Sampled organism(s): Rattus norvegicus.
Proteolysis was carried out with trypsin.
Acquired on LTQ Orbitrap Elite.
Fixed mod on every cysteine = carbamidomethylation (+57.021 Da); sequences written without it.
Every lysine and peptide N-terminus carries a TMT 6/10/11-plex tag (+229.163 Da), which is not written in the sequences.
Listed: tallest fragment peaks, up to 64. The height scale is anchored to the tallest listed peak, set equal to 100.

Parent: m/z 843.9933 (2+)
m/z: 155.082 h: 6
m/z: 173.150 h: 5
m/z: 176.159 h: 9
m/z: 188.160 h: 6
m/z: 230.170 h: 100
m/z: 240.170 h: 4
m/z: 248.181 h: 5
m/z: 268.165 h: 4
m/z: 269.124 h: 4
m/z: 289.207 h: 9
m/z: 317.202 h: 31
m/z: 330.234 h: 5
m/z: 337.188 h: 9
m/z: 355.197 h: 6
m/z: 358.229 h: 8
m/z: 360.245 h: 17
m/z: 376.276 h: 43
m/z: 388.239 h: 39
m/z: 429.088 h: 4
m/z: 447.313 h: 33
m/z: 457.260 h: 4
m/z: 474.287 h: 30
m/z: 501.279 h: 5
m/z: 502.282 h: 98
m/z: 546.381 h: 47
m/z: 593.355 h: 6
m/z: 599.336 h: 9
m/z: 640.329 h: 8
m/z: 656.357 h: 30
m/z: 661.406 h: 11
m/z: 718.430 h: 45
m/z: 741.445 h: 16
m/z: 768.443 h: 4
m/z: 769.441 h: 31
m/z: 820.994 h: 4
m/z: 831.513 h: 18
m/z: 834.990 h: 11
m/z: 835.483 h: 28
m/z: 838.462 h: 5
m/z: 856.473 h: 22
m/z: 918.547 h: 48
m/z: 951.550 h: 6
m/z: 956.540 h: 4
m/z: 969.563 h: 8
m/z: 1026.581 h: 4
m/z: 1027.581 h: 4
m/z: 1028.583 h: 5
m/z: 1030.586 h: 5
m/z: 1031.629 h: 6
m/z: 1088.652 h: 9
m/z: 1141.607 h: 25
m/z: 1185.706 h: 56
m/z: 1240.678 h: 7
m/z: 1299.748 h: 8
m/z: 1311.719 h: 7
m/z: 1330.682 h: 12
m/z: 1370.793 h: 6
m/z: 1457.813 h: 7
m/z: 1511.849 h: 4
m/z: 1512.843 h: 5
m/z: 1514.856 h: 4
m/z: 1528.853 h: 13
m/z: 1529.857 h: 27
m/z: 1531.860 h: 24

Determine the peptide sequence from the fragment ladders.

Precursor m/z = 843.9933, charge = 2+, neutral mass = 1685.972 Da.

With water plus a proton (19.018) as the starting point, the y ladder from the C-terminus reads:
y1 376.276: +357.258 = K(+229.16)
y2 447.313: +71.037 = A
y3 546.381: +99.068 = V
y4 661.406: +115.025 = D
y5 718.430: +57.024 = G
y6 831.513: +113.083 = L/I
y7 918.547: +87.034 = S
y8 1031.629: +113.082 = L/I
y9 1088.652: +57.023 = G
y10 1185.706: +97.054 = P
y11 1299.748: +114.042 = N
y12 1370.793: +71.045 = A
Subtracting the last y ion from MH+: 316.19 = S with the terminal +229.16

b ions, from the N-terminus, starting at a proton (1.007):
b1 317.202: +316.195 = S with the terminal +229.16
b2 388.239: +71.037 = A
b3 502.282: +114.043 = N
b4 599.336: +97.054 = P
b5 656.357: +57.021 = G
b6 769.441: +113.084 = L/I
b7 856.473: +87.032 = S
b8 969.563: +113.090 = L/I
b9 1026.581: +57.018 = G
b10 1141.607: +115.026 = D
b11 1240.678: +99.071 = V
b12 1311.719: +71.041 = A
Gap from the last b ion to MH+ - H2O: 357.25 = K(+229.16)

Peptide matched to the spectrum: SANPGISIGDVAK, computed mass 1685.972 Da. The steps do not tell L from I, so the letters chosen there are not shown by the ladders.

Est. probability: 0.99
Assigned peaks:
155.08: internal PG
230.17: cleaved tag
268.17: internal PGI
269.12: internal NPG
289.21: a1
317.20: b1
355.20: internal PGIS
360.25: a2
376.28: y1
388.24: b2
447.31: y2
474.29: a3
502.28: b3
546.38: y3
593.36: y10++
599.34: b4
656.36: b5
661.41: y4
718.43: y5
741.45: a6
769.44: b6
831.51: y6
834.99: prec-H2O++
835.48: prec-NH3++
838.46: b7-H2O
856.47: b7
918.55: y7
951.55: b8-H2O
969.56: b8
1026.58: b9
1027.58: b9 iso1
1031.63: y8
1088.65: y9
1141.61: b10
1185.71: y10
1240.68: b11
1299.75: y11
1311.72: b12
1370.79: y12